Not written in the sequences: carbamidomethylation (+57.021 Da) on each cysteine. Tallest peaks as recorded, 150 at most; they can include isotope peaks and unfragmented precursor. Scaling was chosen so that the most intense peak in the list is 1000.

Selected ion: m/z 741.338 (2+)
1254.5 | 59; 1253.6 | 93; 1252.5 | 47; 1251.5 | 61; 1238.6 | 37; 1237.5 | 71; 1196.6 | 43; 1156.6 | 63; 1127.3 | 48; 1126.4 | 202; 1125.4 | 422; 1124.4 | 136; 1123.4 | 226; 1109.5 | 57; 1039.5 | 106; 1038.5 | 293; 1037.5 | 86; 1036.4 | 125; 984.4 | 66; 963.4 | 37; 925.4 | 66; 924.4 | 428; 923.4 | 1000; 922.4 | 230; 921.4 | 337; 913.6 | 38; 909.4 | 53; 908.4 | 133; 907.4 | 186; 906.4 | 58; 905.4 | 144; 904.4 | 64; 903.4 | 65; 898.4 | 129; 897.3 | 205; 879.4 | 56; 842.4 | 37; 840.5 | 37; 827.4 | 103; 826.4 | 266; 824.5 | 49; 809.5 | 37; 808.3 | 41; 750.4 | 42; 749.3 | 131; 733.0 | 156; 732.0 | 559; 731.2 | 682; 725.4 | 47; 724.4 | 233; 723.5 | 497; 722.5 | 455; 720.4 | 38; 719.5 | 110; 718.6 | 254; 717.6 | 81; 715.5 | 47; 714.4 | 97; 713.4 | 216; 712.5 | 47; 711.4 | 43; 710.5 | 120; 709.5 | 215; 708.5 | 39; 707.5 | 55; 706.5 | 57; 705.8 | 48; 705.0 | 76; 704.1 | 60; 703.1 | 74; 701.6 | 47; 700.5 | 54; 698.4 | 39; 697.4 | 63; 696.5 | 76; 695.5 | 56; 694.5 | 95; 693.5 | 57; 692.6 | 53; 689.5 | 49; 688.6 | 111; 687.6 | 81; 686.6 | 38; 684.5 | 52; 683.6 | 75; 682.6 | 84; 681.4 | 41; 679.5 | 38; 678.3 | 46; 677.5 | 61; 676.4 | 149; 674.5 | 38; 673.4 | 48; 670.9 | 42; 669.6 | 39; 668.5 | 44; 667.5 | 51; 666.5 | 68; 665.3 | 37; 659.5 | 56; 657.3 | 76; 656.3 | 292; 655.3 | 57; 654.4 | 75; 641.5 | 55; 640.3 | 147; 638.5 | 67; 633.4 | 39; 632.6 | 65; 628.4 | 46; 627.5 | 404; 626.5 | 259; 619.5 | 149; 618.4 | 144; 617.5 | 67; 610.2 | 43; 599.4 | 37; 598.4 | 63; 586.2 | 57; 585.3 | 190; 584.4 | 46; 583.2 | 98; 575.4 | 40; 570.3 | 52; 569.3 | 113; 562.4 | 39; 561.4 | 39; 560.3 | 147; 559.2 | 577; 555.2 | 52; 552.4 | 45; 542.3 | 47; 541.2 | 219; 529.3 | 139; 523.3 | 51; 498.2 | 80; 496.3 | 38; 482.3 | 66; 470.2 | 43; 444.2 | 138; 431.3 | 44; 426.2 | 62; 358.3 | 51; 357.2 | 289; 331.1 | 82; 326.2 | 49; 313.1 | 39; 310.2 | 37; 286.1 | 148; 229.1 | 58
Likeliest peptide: no reliable match

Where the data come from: Cleavage enzyme: trypsin. The instrument was LTQ Orbitrap Velos. Low-resolution MS/MS; allow 0.5 m/z on fragment masses.